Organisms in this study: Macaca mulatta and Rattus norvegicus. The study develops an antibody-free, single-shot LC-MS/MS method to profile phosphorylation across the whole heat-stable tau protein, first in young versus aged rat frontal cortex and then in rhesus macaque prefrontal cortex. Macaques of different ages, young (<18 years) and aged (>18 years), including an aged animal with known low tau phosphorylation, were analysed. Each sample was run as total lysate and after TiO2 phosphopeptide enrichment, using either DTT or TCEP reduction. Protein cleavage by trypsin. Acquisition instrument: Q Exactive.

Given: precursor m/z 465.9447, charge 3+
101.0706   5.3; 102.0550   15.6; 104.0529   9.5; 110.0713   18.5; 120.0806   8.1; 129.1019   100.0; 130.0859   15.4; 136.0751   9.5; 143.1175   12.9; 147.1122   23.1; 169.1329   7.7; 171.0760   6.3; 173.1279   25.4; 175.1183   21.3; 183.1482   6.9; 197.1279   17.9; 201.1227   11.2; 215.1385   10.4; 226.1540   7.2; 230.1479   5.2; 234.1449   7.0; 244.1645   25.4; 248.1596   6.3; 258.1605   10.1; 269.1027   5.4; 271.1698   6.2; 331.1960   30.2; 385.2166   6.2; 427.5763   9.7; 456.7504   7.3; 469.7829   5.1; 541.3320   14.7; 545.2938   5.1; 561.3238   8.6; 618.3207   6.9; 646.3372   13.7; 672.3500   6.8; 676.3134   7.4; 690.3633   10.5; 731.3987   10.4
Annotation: 147.1122 = y1; 234.1449 = y2; 331.1960 = y3; 541.3320 = y5; 271.1698 = y5^2; 469.7829 = y9^2; 129.1019 = y1-18; 130.0859 = y1-17; 102.0550 = a1
Hits:
- ESLKPATKPLPSK (90%)
Error: -0.7 ppm
Intensity explained: 40%
Bonds covered: 5 of 12
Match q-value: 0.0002